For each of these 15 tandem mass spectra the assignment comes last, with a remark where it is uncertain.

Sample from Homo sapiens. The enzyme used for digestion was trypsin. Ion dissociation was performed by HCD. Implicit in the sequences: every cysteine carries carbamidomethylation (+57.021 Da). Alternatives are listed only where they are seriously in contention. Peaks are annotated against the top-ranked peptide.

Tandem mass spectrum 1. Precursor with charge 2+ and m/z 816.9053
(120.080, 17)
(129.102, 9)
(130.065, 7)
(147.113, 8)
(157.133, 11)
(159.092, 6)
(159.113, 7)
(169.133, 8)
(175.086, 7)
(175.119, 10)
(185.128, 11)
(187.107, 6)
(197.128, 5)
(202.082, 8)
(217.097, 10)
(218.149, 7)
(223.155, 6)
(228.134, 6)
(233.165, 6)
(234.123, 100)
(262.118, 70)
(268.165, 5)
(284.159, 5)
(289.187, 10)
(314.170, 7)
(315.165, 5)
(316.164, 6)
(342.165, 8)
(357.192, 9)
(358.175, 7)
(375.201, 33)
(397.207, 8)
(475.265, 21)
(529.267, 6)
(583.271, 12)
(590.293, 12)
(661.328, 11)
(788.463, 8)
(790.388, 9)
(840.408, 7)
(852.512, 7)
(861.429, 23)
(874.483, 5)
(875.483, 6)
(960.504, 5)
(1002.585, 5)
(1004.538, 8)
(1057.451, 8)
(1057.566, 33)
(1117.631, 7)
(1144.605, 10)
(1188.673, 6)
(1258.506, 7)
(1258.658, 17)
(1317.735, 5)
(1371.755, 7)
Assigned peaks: 147.113: y1, 218.149: y2, 289.187: y3, 475.265: y4, 590.293: y5, 661.328: y6, 529.267: y10++, 262.118: b2, 375.201: b3, 129.102: y1-H2O, 357.192: b3-H2O, 358.175: b3-NH3, 234.123: a2, 169.133: int(PV-CO), 197.128: int(PV), 202.082: int(NS), 228.134: int(IN), 268.165: int(PVA), 284.159: int(SPV), 315.165: int(INS), 397.207: int(PVAQ(+0.98)), 583.271: int(PVAQ(+0.98)AD), 120.080: imm F, 159.092: imm W
Peptide matches:
1) NFINSPVAQ(+0.98)ADWAAK (prob. 65%)
2) NFIN(+0.98)SPVAQADWAAK (prob. 35%)
Species: Homo sapiens

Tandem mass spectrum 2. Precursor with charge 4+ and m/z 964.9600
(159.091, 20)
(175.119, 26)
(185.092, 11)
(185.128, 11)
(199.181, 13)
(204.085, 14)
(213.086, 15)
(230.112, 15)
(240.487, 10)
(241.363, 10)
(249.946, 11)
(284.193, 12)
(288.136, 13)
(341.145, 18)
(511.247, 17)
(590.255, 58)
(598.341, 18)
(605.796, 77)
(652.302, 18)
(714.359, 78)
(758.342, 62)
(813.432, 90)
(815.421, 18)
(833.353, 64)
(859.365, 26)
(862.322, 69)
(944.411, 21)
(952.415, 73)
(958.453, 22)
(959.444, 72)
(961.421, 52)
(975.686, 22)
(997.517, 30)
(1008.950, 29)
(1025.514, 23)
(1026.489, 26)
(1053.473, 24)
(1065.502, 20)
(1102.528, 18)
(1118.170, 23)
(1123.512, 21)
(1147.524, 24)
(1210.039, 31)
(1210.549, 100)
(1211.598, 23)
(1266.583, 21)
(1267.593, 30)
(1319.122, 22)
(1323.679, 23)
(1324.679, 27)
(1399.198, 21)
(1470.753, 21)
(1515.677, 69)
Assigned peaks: 175.119: y1, 590.255: y5, 833.353: y7, 961.421: y8, 652.302: y11++, 1515.677: y13, 758.342: y13++, 859.365: y15++, 952.415: y16++, 1008.950: y17++, 1065.502: y18++, 288.136: b2, 159.091: imm W
Peptide matches:
1) (+43.01)-IMRPTDVPDTGLLCDLLWSDPDKDVQGWGENDR (prob. 65%)
2) IM(+15.99)RPTDVPDQGLLCDLLWSDPDKDVQGWGENDR (prob. 25%)

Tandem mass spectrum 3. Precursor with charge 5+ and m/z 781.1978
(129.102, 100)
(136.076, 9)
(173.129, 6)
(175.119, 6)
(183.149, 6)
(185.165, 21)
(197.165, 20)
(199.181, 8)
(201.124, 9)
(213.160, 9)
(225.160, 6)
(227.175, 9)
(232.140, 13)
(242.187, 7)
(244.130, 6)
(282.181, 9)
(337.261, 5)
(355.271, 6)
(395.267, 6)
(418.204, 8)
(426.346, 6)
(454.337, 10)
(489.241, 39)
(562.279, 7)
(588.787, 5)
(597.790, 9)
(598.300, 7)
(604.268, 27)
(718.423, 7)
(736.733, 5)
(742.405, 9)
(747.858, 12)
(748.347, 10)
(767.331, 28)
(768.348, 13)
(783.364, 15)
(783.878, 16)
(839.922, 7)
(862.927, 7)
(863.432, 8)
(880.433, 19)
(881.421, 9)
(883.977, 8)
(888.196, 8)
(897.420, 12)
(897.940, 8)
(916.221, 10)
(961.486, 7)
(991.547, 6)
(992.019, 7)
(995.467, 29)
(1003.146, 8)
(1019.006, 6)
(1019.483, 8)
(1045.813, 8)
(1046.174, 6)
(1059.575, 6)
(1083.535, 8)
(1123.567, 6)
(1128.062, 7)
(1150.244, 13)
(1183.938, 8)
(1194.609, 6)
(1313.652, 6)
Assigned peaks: 175.119: y1, 232.140: y2, 418.204: y4, 489.241: y5, 604.268: y6, 767.331: y7, 562.279: y10++, 597.790: y11++, 783.364: y15++, 897.420: y17++, 1045.813: y29+++, 242.187: b2, 355.271: b3, 454.337: b4, 883.977: b16++, 588.787: y11-H2O++, 225.160: b2-NH3, 337.261: b3-H2O, 426.346: a4, 136.076: imm Y
Peptide matches:
1) KILVSLLQANRNEGDDVDKDLAGQDAKDLYDAGEGR (prob. 90%)
Formula: C164H269N49O61; Calculated mass: 3900.9454 Da; Species: Homo sapiens

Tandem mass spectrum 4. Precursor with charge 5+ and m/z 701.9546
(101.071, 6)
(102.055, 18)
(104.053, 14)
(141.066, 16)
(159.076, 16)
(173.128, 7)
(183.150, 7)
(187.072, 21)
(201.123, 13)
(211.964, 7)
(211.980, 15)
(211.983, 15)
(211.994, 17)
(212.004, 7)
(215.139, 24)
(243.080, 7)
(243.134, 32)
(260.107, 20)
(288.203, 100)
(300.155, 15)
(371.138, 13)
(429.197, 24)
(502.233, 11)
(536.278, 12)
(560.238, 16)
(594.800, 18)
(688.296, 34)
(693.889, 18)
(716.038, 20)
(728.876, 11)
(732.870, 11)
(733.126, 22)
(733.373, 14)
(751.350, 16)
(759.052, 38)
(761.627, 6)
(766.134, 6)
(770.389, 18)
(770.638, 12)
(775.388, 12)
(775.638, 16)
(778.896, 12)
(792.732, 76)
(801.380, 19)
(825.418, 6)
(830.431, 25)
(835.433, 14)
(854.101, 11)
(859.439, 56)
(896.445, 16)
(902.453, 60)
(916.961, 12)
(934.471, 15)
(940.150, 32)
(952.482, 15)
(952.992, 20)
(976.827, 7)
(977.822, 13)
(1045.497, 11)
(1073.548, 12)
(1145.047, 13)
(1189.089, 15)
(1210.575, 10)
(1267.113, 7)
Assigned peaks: 288.203: y2, 778.896: y12++, 835.433: y13++, 916.961: y14++, 952.482: y15++, 1073.548: y17++, 716.038: y17+++, 759.052: y18+++, 792.732: y19+++, 830.431: y20+++, 859.439: y21+++, 902.453: y22+++, 940.150: y23+++, 187.072: b2, 300.155: b3, 429.197: b4, 560.238: b5, 688.296: b6, 801.380: b7, 770.389: y12-NH3++, 159.076: a2, 173.128: int(SL-CO), 201.123: int(SL), 215.139: int(LT), 243.134: int(LE), 260.107: int(MQ), 502.233: int(LEMQ), 101.071: imm Q, 102.055: imm E, 104.053: imm M, 952.992: y15++ isotope
Peptide matches:
1) ADLEMQIESLTEELAYLKKNHEEEMKDLR (prob. 99%)
Formula: C150H245N39O53S2; Calculated mass: 3504.7116 Da; Species: Homo sapiens

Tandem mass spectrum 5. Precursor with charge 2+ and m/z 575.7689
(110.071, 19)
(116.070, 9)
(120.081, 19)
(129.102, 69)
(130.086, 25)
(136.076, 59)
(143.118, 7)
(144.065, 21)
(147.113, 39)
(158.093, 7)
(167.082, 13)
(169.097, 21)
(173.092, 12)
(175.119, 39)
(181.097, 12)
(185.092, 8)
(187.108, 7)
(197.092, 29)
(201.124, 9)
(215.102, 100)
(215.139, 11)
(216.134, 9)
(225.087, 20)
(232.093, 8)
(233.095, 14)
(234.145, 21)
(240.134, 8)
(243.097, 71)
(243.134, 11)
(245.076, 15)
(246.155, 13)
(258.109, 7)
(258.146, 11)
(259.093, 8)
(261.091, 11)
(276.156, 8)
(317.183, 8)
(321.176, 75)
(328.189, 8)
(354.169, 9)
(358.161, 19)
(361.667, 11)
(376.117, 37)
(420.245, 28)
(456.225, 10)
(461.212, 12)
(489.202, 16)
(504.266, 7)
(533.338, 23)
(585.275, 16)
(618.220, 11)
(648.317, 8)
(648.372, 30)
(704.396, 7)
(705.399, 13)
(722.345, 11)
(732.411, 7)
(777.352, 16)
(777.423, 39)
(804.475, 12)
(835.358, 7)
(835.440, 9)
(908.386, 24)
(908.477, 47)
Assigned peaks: 147.113: y1, 234.145: y2, 321.176: y3, 420.245: y4, 243.097: b2, 129.102: y1-H2O, 130.086: y1-NH3, 216.134: y2-H2O, 225.087: b2-H2O, 215.102: a2, 328.189: int(DLV), 358.161: int(EDL), 376.117: int(MED), 489.202: int(MEDL)
Peptide matches:
1) (+42.01)-AEMEDLVSSK (prob. 99%)
Formula: C47H79N11O20S; Calculated mass: 1149.5224 Da; Species: Homo sapiens

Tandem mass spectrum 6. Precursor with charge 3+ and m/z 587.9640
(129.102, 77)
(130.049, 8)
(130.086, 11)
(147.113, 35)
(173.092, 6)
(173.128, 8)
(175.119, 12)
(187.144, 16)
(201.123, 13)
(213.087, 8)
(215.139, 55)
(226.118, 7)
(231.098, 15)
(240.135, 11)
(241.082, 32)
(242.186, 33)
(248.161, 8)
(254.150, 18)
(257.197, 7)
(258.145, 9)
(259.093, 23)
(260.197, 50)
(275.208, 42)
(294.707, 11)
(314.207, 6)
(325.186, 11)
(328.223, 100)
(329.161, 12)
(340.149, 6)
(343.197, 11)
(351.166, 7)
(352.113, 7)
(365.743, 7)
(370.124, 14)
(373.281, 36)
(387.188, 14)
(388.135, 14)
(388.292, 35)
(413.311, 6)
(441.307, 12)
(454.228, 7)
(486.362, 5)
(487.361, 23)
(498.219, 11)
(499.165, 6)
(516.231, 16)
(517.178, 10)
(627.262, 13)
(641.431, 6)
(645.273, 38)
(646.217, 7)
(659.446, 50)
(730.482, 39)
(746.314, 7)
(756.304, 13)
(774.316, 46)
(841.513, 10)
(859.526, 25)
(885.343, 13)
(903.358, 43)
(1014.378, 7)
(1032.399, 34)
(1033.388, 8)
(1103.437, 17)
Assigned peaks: 147.113: y1, 275.208: y2, 388.292: y3, 487.361: y4, 294.707: y5++, 659.446: y6, 730.482: y7, 365.743: y7++, 859.526: y8, 258.145: b2, 387.188: b3, 516.231: b4, 645.273: b5, 774.316: b6, 903.358: b7, 1032.399: b8, 1103.437: b9, 129.102: y1-H2O, 130.086: y1-NH3, 257.197: y2-H2O, 641.431: y6-H2O, 841.513: y8-H2O, 240.135: b2-H2O, 498.219: b4-H2O, 627.262: b5-H2O, 756.304: b6-H2O, 885.343: b7-H2O, 173.092: int(AT), 173.128: int(TV-CO), 201.123: int(TV), 231.098: int(EE-CO), 241.082: int(EE-H2O), 242.186: int(IK), 259.093: int(EE), 314.207: int(TVI), 343.197: int(AATV), 370.124: int(EEE-H2O), 388.135: int(EEE), 517.178: int(EEEE)
Peptide matches:
1) KEEEEEEEAATVIKK (prob. 99%)
Formula: C74H124N18O31; Calculated mass: 1760.8680 Da; Species: Homo sapiens

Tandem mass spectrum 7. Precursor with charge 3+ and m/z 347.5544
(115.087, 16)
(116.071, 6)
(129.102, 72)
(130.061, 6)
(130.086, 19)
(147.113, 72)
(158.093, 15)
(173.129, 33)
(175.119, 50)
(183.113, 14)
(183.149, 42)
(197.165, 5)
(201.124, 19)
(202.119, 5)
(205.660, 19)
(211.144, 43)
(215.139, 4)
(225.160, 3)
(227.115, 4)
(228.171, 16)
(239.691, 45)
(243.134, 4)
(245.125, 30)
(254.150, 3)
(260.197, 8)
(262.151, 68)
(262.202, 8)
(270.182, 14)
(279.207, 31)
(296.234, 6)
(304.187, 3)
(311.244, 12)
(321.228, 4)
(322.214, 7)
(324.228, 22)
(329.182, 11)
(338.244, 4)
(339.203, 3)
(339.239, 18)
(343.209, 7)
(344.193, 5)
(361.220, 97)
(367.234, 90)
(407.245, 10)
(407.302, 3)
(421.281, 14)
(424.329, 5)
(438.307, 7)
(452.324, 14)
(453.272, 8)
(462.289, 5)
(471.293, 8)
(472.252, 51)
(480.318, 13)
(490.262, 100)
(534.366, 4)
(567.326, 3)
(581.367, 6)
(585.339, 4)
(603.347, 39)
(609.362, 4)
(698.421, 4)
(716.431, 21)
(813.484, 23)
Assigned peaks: 175.119: y1, 262.151: y2, 361.220: y3, 490.262: y4, 603.347: y5, 716.431: y6, 813.484: y7, 407.245: y7++, 471.293: y8++, 228.171: b2, 438.307: b4, 158.093: y1-NH3, 245.125: y2-NH3, 343.209: y3-H2O, 344.193: y3-NH3, 472.252: y4-H2O, 585.339: y5-H2O, 698.421: y6-H2O, 462.289: y8-H2O++, 211.144: b2-NH3, 421.281: b4-NH3, 534.366: b5-NH3, 215.139: int(LQ(+0.98)-CO), 243.134: int(LQ(+0.98)), 324.228: int(PLL), 339.239: int(KPL), 452.324: int(KPLL), 453.272: int(PLLQ(+0.98))
Peptide matches:
1) VKPLLQ(+0.98)VSR (prob. 99%)
Formula: C47H85N13O13; Calculated mass: 1039.6390 Da; Species: Homo sapiens

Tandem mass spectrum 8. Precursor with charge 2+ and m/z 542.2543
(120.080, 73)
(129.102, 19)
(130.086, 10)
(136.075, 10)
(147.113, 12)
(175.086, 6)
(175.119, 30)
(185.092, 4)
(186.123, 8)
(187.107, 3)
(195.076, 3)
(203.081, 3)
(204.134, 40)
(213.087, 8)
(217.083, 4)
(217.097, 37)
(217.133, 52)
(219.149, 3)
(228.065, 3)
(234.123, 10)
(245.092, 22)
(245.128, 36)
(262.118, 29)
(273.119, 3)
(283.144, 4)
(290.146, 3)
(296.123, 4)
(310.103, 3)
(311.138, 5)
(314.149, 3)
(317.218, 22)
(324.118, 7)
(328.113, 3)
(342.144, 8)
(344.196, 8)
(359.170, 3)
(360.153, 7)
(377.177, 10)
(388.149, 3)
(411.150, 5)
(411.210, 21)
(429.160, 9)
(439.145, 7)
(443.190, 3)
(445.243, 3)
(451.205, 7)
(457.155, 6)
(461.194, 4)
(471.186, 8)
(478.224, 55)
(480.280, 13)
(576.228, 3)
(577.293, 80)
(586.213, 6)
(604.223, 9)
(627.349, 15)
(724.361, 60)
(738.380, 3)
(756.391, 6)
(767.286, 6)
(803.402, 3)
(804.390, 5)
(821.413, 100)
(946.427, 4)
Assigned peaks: 175.119: y1, 290.146: y2, 377.177: y3, 478.224: y4, 577.293: y5, 724.361: y6, 821.413: y7, 411.210: y7++, 262.118: b2, 359.170: b3, 273.119: y2-NH3, 360.153: y3-NH3, 461.194: y4-NH3, 803.402: y7-H2O, 804.390: y7-NH3, 245.092: b2-NH3, 342.144: b3-NH3, 234.123: a2, 217.133: int(PF-CO), 245.128: int(PF), 344.196: int(PFV), 445.243: int(PFVT), 120.080: imm F
Peptide matches:
1) FNPFVTSDR isolated at M+1 (prob. 85%)
Formula: C49H71N13O15; Calculated mass: 1081.5193 Da

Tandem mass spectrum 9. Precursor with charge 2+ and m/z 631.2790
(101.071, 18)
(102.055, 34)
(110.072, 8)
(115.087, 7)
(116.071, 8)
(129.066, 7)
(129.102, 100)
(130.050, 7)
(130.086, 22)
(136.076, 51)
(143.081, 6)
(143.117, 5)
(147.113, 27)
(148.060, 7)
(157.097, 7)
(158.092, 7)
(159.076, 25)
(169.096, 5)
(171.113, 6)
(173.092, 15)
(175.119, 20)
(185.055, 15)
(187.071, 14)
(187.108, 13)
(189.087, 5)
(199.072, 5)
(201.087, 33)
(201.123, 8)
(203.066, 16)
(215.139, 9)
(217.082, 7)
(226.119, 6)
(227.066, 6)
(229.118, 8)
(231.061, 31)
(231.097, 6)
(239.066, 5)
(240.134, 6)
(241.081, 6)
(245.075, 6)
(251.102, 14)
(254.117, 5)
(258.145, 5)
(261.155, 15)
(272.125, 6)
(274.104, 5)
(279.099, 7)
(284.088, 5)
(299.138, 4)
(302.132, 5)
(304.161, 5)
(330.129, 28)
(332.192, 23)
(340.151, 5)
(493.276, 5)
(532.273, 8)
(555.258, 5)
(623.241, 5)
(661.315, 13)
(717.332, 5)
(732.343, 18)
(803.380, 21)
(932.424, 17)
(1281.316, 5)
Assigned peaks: 147.113: y1, 261.155: y2, 332.192: y3, 532.273: y5, 661.315: y6, 803.380: y8, 932.424: y9, 231.061: b2, 330.129: b3, 129.102: y1-H2O, 130.086: y1-NH3, 203.066: a2, 302.132: a3, 272.125: int(Q(+0.98)AA), 102.055: imm E
Peptide matches:
1) DDVQ(+0.98)AAEAEANK (prob. 99%)
Formula: C50H80N14O24; Calculated mass: 1260.5470 Da; Species: Homo sapiens

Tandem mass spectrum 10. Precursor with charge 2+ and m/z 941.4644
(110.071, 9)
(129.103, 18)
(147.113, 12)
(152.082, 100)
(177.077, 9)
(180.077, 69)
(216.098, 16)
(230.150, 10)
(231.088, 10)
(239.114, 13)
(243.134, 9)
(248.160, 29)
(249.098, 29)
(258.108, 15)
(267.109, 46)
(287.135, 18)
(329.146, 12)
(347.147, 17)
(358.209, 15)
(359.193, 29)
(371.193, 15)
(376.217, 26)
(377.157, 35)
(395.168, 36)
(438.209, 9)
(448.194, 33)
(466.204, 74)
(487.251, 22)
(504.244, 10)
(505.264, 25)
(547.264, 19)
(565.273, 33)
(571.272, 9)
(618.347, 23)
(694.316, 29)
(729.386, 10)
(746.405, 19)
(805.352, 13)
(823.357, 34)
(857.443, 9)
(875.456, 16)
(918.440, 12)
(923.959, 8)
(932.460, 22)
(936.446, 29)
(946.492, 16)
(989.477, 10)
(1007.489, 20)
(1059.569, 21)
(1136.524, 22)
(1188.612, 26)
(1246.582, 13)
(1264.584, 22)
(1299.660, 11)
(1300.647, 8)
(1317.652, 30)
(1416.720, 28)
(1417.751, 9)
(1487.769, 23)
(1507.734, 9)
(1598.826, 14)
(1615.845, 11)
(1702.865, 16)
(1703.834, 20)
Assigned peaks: 147.113: y1, 248.160: y2, 376.217: y3, 505.264: y4, 618.347: y5, 746.405: y6, 875.456: y7, 946.492: y8, 1059.569: y9, 1188.612: y10, 1317.652: y11, 1416.720: y12, 1487.769: y13, 1702.865: y15, 180.077: b1, 267.109: b2, 395.168: b3, 466.204: b4, 565.273: b5, 694.316: b6, 823.357: b7, 936.446: b8, 1007.489: b9, 504.244: b9++, 1136.524: b10, 1264.584: b11, 129.103: y1-H2O, 230.150: y2-H2O, 358.209: y3-H2O, 359.193: y3-NH3, 487.251: y4-H2O, 729.386: y6-NH3, 857.443: y7-H2O, 249.098: b2-H2O, 377.157: b3-H2O, 448.194: b4-H2O, 547.264: b5-H2O, 805.352: b7-H2O, 918.440: b8-H2O, 989.477: b9-H2O, 1246.582: b11-H2O, 152.082: a1, 239.114: a2, 438.209: a4, 932.460: p-H2O++, 216.098: int(SQ), 243.134: int(EL), 258.108: int(EQ), 287.135: int(SQA), 329.146: int(AEQ), 371.193: int(EQL), 110.071: imm H
Peptide matches:
1) (+42.01)-HSQAVEELAEQLEQTK (prob. 99%)
Formula: C79H128N22O31; Calculated mass: 1880.9116 Da; Species: Homo sapiens

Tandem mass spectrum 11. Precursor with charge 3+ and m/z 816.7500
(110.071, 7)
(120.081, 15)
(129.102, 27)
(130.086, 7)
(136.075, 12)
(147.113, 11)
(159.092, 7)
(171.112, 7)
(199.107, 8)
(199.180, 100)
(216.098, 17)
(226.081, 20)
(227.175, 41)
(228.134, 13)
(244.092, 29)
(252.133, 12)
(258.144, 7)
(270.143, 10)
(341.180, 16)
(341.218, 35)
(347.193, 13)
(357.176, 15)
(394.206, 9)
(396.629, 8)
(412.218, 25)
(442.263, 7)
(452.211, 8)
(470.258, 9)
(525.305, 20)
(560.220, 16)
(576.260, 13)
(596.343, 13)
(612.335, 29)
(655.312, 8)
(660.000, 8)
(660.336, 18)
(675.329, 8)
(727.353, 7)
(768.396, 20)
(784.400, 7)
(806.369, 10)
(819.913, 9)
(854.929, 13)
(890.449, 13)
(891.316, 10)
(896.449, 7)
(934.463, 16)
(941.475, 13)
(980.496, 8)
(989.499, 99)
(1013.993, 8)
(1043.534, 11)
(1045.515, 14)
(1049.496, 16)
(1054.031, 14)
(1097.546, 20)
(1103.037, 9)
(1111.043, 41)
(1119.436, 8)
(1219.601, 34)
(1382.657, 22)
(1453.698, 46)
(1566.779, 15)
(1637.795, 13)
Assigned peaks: 147.113: y1, 806.369: y8, 934.463: y9, 1049.496: y10, 1219.601: y12, 1382.657: y13, 1453.698: y14, 727.353: y14++, 1566.779: y15, 854.929: y17++, 890.449: y18++, 989.499: y20++, 1054.031: y21++, 1111.043: y22++, 227.175: b2, 341.218: b3, 470.258: b4, 129.102: y1-H2O, 130.086: y1-NH3, 258.144: y2-H2O, 980.496: y20-H2O++, 1045.515: y21-NH3++, 199.180: a2, 442.263: a4, 171.112: int(GL), 199.107: int(PT), 216.098: int(NE-CO), 226.081: int(NE-H2O), 228.134: int(IN), 244.092: int(NE), 252.133: int(PTA-H2O), 270.143: int(PTA), 341.180: int(PTAA), 357.176: int(INE), 412.218: int(PTAAA), 136.075: imm Y
Peptide matches:
1) IINEPTAAAIAYGLDKKGCAGGEK isolated at M+1 (prob. 90%)
Formula: C106H175N29O35S; Calculated mass: 2446.2526 Da; Species: Homo sapiens

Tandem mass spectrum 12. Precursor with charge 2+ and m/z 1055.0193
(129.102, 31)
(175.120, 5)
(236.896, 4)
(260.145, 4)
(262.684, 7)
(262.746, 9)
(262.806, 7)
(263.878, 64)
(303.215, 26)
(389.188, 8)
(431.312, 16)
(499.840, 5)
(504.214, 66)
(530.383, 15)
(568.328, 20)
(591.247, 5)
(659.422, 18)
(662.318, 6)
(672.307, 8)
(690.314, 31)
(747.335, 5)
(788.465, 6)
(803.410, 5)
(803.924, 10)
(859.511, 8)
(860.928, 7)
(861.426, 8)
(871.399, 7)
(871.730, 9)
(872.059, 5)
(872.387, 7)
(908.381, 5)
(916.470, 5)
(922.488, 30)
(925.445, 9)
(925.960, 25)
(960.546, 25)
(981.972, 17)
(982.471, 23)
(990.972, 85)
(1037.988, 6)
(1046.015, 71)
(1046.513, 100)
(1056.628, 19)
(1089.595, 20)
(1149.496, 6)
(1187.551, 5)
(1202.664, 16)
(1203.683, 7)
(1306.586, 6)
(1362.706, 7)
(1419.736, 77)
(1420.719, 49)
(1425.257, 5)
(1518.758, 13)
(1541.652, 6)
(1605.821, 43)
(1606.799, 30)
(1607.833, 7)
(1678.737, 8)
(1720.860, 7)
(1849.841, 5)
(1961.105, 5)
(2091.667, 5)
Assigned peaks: 303.215: y2, 431.312: y3, 530.383: y4, 659.422: y5, 788.465: y6, 859.511: y7, 960.546: y8, 1089.595: y9, 1202.664: y10, 1362.706: y11, 1419.736: y12, 1605.821: y14, 803.410: y14++, 1720.860: y15, 860.928: y15++, 925.445: y16++, 990.972: y17++, 260.145: b2, 389.188: b3, 504.214: b4, 591.247: b5, 690.314: b6, 747.335: b7, 1149.496: b10, 1678.737: b15, 981.972: b17++, 129.102: y1-H2O, 982.471: y17-NH3++, 672.307: b6-H2O, 662.318: a6, 1046.015: p-H2O++, 1046.513: p-NH3++, 861.426: y15++ isotope
Peptide matches:
1) KMEDSVGCLETAEEVKRK (prob. 99%)
Formula: C86H149N25O32S2; Calculated mass: 2108.0242 Da; Species: Homo sapiens

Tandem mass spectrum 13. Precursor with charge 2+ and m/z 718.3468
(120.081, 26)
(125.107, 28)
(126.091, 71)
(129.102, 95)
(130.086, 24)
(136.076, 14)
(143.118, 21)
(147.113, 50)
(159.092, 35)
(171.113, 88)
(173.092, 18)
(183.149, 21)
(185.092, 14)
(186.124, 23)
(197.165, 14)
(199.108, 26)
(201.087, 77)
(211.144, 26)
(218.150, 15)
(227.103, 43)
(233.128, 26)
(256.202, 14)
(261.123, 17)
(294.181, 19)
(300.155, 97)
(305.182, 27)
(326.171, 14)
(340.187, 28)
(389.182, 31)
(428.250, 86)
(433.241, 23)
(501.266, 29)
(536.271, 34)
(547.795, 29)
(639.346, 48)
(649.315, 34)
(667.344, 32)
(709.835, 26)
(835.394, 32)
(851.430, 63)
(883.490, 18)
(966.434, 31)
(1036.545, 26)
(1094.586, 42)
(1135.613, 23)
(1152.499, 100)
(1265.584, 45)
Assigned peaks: 147.113: y1, 218.150: y2, 305.182: y3, 433.241: y4, 649.315: y6, 835.394: y7, 966.434: y8, 1152.499: y10, 1265.584: y11, 171.113: b1, 129.102: y1-H2O, 130.086: y1-NH3, 143.118: a1, 256.202: a2, 709.835: p-NH3++, 300.155: int(LGE), 159.092: imm W
Peptide matches:
1) (+42.01)-KLGEMWSEQSAK (prob. 99%)
Formula: C62H98N16O21S; Calculated mass: 1434.6813 Da; Species: Homo sapiens

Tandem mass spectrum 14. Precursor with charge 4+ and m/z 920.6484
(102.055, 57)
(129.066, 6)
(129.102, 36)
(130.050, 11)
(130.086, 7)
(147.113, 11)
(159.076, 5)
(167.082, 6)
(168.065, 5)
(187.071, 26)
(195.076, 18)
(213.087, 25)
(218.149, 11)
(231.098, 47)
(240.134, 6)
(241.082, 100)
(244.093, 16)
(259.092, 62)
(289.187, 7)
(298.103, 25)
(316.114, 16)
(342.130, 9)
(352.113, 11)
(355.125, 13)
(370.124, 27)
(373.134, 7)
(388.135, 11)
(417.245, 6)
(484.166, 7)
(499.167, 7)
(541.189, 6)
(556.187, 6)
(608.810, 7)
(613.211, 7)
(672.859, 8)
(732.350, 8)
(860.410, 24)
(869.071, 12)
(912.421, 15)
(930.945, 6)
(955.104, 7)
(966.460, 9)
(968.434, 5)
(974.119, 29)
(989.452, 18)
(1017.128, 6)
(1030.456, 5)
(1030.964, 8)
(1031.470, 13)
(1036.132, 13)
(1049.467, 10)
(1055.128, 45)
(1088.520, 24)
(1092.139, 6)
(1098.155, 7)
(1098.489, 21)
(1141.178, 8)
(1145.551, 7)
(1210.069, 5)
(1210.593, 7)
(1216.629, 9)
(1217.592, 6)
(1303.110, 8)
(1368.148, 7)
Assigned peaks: 147.113: y1, 218.149: y2, 289.187: y3, 417.245: y4, 732.350: y7, 860.410: y9, 989.452: y10, 1088.520: y11, 1216.629: y12, 608.810: y12++, 672.859: y13++, 930.945: y17++, 966.460: y18++, 1145.551: y21++, 1210.069: y22++, 1303.110: y24++, 869.071: y24+++, 955.104: y26+++, 974.119: y27+++, 1017.128: y28+++, 1036.132: y29+++, 1055.128: y30+++, 1098.155: y31+++, 1141.178: y32+++, 259.092: b2, 388.135: b3, 129.102: y1-H2O, 130.086: y1-NH3, 241.082: b2-H2O, 370.124: b3-H2O, 499.167: b4-H2O, 556.187: b5-H2O, 613.211: b6-H2O, 102.055: a1, 231.098: a2, 129.066: int(GA), 159.076: int(EG-CO), 187.071: int(EG), 244.093: int(EGG), 298.103: int(EEG-H2O), 316.114: int(EEG), 373.134: int(EEGG), 1098.489: y31+++ isotope
Peptide matches:
1) EEEEGGEGEEGEETKEAEEEEKKVEGAGEEQAAK (prob. 99%)
Formula: C147H231N39O71; Calculated mass: 3678.5664 Da; Species: Homo sapiens

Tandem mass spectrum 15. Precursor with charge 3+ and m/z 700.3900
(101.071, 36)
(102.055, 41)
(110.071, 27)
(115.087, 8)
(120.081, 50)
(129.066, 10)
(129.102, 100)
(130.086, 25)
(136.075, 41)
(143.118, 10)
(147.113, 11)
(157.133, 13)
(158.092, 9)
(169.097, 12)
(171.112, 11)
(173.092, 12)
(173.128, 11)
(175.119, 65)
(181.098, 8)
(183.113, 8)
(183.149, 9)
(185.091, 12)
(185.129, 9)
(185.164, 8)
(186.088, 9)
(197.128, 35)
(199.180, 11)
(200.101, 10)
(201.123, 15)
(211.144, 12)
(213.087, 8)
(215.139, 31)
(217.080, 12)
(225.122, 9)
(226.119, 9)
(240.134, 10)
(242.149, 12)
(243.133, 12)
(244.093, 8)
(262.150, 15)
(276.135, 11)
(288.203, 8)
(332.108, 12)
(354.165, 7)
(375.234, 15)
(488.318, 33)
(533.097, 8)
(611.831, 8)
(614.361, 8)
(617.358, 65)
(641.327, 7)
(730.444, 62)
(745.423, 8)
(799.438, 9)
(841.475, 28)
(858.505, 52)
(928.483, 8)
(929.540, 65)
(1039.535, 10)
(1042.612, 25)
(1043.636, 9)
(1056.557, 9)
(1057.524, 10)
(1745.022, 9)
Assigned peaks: 175.119: y1, 262.150: y2, 375.234: y3, 488.318: y4, 617.358: y5, 730.444: y6, 858.505: y7, 929.540: y8, 1042.612: y9, 614.361: b5, 799.438: b7, 928.483: b8, 1057.524: b9, 158.092: y1-NH3, 841.475: y7-NH3, 157.133: int(LA-CO), 173.128: int(IS-CO), 183.113: int(IS-H2O), 183.149: int(PI-CO), 185.129: int(LA), 186.088: int(AN), 200.101: int(QA), 201.123: int(IS), 211.144: int(PI), 215.139: int(EL-CO), 225.122: int(EL-H2O), 242.149: int(QL), 243.133: int(EL), 244.093: int(NQ(+0.98)), 276.135: int(FQ), 101.071: imm Q, 102.055: imm E, 120.081: imm F
Peptide matches:
1) KPIFQANQ(+0.98)ELAQLELISR (prob. 85%)
2) KPIFQAN(+0.98)QELAQLELISR (prob. 15%)
Formula: C94H155N25O29; Calculated mass: 2098.1423 Da; Species: Homo sapiens